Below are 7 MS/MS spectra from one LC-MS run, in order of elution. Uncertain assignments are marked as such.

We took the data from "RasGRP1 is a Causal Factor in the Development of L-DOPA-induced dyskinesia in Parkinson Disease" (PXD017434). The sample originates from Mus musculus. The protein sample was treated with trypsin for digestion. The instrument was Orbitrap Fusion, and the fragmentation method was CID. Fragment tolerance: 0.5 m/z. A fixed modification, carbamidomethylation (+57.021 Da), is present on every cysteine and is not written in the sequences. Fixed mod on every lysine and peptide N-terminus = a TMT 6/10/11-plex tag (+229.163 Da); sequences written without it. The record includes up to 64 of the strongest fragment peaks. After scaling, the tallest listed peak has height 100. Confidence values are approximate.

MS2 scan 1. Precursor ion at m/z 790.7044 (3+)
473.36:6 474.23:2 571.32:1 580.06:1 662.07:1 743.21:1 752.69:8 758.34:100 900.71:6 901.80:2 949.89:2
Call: GNS[+79.9663]PSDESEERERDPK, 70% / GNSPSDES[+79.9663]EERERDPK, 10% / GNSPS[+79.9663]DESEERERDPK, 5%
Fragment annotation (first sequence): 473.36: y2; 474.23: y2 isotope; 752.69: y10++; 758.34: prec-H3PO4+++; 900.71: b14-H3PO4++

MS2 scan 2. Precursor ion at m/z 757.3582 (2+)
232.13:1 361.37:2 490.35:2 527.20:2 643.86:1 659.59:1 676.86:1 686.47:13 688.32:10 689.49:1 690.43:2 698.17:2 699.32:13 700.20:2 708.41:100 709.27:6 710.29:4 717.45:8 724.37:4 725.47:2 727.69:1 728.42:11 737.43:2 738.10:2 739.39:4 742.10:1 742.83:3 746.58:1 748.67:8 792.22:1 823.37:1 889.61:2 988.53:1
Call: SIQTS[+79.9663]PTEEGR, 70% / SIQT[+79.9663]SPTEEGR, 15% / S[+79.9663]IQTSPTEEGR, 10%
Fragment annotation (first sequence): 361.37: y3; 490.35: y4; 688.32: y6; 689.49: y6 isotope; 708.41: prec-H3PO4++; 728.42: b5-H3PO4; 748.67: prec-H2O++

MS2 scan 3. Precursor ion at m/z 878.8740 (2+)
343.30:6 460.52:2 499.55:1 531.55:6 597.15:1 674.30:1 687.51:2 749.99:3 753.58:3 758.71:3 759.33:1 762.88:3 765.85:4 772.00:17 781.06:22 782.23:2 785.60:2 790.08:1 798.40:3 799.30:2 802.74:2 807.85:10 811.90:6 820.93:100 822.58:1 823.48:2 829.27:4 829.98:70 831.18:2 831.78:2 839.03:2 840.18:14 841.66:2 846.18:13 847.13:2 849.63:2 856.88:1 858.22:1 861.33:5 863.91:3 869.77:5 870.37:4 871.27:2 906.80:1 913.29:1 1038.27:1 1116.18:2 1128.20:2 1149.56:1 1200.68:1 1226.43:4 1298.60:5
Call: ETAPTS[+79.9663]TYSS[+79.9663]PAR, 50% / ETAPT[+79.9663]STYSS[+79.9663]PAR, 35%
Fragment annotation (first sequence): 343.30: y3; 531.55: b3; 798.40: b6-H3PO4; 799.30: b6-H3PO4 isotope; 829.98: prec-H3PO4++; 861.33: y7; 1149.56: b9-H3PO4; 1226.43: y10

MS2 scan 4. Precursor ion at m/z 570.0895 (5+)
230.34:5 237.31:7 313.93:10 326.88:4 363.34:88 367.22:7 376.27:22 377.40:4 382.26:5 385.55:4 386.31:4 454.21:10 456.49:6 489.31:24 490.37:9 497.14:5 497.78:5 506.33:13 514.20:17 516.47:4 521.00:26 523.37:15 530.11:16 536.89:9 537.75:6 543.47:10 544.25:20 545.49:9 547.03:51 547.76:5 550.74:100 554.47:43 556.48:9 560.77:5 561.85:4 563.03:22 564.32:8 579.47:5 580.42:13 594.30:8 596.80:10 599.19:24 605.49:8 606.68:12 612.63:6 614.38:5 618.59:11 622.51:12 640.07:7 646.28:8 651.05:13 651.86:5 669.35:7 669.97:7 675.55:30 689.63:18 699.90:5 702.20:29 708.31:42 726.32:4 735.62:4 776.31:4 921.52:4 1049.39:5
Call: HS[+79.9663]PTEDDESAKAEADVHLK, 45% / HSPT[+79.9663]EDDESAKAEADVHLK, 25% / HSPTEDDES[+79.9663]AKAEADVHLK, 25%
Fragment annotation (first sequence): 313.93: y3++; 363.34: y4++; 367.22: b1; 376.27: y1; 377.40: y1 isotope; 382.26: b5-H3PO4++; 489.31: y2; 490.37: y2 isotope; 497.14: b7-H3PO4++; 506.33: a2; 514.20: y10+++; 521.00: y7++; 547.03: b11-H3PO4+++; 550.74: prec-H3PO4^5; 556.48: y8++; 605.49: b9-H3PO4++; 675.55: b15-H3PO4+++; 689.63: b10++

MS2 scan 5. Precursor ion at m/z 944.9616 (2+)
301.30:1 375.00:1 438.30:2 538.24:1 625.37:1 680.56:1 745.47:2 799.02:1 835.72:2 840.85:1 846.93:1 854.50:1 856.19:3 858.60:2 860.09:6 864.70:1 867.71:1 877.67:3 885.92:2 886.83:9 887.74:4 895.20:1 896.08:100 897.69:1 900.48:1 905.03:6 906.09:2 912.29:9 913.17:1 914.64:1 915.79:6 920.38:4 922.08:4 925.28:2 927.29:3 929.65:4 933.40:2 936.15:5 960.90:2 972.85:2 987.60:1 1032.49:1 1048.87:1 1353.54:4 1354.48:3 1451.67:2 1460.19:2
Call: AHPLS[+79.9663]QSFSSYSIR, 35% / AHPLSQSFS[+79.9663]SYSIR, 35% / AHPLSQS[+79.9663]FSSYSIR, 15%
Fragment annotation (first sequence): 438.30: b2; 896.08: prec-H3PO4++; 925.28: b6-H2O; 936.15: prec-H2O++; 1353.54: y12-H3PO4; 1451.67: y12

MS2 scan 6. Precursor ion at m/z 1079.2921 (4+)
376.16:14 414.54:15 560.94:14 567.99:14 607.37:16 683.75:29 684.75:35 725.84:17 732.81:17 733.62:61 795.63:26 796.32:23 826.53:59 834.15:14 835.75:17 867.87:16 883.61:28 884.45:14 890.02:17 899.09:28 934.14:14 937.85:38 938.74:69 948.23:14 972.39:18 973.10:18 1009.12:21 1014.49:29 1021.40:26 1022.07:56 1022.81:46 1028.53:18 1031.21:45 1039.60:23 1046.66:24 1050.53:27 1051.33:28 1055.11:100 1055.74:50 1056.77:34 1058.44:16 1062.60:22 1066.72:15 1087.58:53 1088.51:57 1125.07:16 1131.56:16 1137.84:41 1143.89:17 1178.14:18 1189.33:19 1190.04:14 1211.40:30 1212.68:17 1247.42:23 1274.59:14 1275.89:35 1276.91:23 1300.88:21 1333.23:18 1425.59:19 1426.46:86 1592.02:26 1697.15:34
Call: VKAS[+79.9663]PITNDGEDEFVPSDGLDKDEYAFSSGK, 75% / VKASPIT[+79.9663]NDGEDEFVPSDGLDKDEYAFSSGK, 25%
Fragment annotation (first sequence): 376.16: y1; 567.99: b6++; 607.37: y4; 732.81: b9++; 795.63: y10++; 883.61: b12++; 899.09: b13-H3PO4++; 948.23: b13++; 972.39: b14-H3PO4++; 1028.53: b22+++; 1055.11: prec-H3PO4++++; 1066.72: b23+++; 1087.58: y16++; 1425.59: y22++

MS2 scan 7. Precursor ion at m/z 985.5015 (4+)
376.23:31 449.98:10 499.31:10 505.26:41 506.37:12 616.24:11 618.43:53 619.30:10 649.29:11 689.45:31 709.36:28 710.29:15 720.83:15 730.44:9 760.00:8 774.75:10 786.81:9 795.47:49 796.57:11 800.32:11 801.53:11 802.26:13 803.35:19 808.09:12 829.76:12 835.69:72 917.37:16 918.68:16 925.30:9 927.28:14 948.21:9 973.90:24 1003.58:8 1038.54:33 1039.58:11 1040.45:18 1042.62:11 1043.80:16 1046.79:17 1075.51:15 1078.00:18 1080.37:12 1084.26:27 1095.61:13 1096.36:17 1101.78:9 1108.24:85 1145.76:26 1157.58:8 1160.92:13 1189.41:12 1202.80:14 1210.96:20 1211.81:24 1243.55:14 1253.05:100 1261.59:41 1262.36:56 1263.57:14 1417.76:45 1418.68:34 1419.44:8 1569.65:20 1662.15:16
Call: KLES[+79.9663]PPPSTNPFLEDETTPEMEELALEK, 90% / KLESPPPS[+79.9663]TNPFLEDETTPEMEELALEK, 5%
Matched intensity: 33% | Bonds covered: 10 of 27 | Order not shown by the fragments: K1-E14, P19-E23
Fragment annotation (first sequence): 376.23: y1; 449.98: b4-H3PO4++; 505.26: y2; 506.37: y2 isotope; 618.43: y3; 619.30: y3 isotope; 689.45: y4; 709.36: y10++; 760.00: y11++; 801.53: a3; 925.30: b13-H3PO4++; 1038.54: b14++; 1042.62: y7-H2O; 1096.36: b15++; 1160.92: b16++; 1261.59: b18++; 1417.76: y10; 1418.68: y10 isotope; 1569.65: b23++